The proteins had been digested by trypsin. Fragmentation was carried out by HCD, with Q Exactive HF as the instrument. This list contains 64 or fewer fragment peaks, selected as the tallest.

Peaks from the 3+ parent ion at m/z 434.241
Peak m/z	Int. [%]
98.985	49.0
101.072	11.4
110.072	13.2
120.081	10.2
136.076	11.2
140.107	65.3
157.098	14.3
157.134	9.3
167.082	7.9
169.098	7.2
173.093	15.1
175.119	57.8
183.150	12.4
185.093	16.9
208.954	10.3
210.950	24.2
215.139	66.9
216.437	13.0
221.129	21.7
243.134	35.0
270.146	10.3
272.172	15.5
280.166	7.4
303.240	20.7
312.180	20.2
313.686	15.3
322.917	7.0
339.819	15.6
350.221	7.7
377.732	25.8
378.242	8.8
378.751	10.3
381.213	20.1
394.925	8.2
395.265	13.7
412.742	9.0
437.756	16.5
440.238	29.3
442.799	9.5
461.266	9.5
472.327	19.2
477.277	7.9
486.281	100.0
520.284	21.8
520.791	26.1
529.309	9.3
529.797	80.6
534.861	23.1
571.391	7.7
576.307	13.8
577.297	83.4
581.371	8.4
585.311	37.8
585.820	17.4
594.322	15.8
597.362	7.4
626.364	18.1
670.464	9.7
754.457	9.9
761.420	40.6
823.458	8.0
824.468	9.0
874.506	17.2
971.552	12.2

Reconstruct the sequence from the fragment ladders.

The precursor at m/z 434.241, charge 3+, has a neutral mass of 1299.701 Da.

Here is the y series, read from the C-terminus and starting from water plus a proton (19.018):
y1 175.119: +156.101 = R
y2 312.180: +137.061 = H
y3 440.238: +128.058 = Q
y4 577.297: +137.059 = H
y 761.420: +184.123 = a gap that fits A + L/I (order open)
y 874.506: +113.086 = L/I
y 971.552: +97.046 = P
The gap from the last y ion to the whole peptide (MH+) is 329.16, which corresponds to an open gap

Partial sequence: [329.16 Da]PL[184.123 Da]HQHR. Any L could be I.

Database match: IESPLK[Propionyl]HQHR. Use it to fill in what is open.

329.16: IES, 329.159 by calculation
184.123: K[Propionyl], 184.121 by calculation
Calculated mass 1299.705 Da; observed 1299.701 Da.

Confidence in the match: 90%
Marked peaks: {"y1": 175.119, "y2": 312.180, "y3": 440.238, "y4": 577.297, "y5": 761.420, "y5 2+": 381.213, "y6": 874.506, "y6 2+": 437.756, "y7": 971.552, "y7 2+": 486.281, "y8 2+": 529.797, "y9 2+": 594.322, "b2": 243.134, "y8-H2O 2+": 520.791, "y9-H2O 2+": 585.311, "a2": 215.139, "int. SP-CO": 157.098, "int. SP-H2O": 167.082, "int. SP": 185.093, "int. PLK[Propionyl]": 395.265, "immonium Q": 101.072, "immonium H": 110.072}